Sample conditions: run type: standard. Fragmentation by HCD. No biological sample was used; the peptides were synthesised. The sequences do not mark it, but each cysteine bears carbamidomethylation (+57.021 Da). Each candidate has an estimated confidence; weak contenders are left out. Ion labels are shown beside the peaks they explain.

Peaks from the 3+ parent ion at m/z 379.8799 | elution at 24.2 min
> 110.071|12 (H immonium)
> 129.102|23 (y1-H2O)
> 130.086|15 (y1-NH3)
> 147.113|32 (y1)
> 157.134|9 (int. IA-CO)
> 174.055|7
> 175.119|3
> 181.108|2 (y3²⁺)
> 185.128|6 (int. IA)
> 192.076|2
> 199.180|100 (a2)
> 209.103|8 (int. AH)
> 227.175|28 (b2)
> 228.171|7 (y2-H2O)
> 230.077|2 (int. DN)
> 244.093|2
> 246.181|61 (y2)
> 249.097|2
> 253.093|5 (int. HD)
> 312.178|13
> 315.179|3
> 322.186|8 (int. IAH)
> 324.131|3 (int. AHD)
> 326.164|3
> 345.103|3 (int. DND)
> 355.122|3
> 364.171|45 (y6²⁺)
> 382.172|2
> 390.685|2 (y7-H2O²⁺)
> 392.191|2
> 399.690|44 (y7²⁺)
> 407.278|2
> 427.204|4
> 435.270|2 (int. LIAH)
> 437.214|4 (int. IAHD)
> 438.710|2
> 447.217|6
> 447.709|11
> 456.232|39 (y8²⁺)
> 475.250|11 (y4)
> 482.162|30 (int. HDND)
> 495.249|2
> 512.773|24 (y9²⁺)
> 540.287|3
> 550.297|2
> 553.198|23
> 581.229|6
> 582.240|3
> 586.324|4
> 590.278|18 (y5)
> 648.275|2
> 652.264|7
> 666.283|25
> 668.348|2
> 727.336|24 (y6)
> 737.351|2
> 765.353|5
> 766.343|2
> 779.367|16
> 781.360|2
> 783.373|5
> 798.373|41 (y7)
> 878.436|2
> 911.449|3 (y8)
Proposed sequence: LLIAHDNDVK (99%)
Modified residues: none; Theoretical neutral mass: 1136.6190 Da; Error: -1.0 ppm; Explained intensity: 77%; Order not shown by the fragments: none